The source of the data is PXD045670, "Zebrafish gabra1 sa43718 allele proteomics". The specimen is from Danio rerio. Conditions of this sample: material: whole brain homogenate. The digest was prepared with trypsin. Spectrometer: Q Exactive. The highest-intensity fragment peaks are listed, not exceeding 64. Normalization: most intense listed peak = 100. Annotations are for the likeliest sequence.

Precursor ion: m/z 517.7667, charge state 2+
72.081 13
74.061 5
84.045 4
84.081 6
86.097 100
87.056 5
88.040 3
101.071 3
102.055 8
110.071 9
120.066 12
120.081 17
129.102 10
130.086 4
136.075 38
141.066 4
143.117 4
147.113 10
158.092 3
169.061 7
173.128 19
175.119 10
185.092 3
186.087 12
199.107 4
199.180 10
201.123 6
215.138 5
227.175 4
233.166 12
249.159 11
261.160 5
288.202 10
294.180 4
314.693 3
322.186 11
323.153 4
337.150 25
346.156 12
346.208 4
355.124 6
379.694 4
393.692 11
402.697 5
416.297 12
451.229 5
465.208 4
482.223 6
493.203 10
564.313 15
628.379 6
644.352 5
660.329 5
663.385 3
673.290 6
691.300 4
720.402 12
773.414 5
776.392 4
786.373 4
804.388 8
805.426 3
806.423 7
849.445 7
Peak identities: 175.119 -> y(1), 322.186 -> y(2), 451.229 -> y(3), 564.313 -> y(4), 663.385 -> y(5), 720.402 -> y(6), 849.445 -> y(7), 186.087 -> b(2), 169.061 -> b(2)-NH3, 355.124 -> b(4)-NH3, 158.092 -> a(2), 72.081 -> V immonium, 84.045 -> E-H2O immonium, 86.097 -> L/I immonium, 87.056 -> N immonium, 102.055 -> E immonium, 120.081 -> F immonium
Peptide matches:
  ANEGVIEFR | secure, 99%
PTMs: none; Protein's organism: Danio rerio; Order not fixed by the main ion series: A1-N2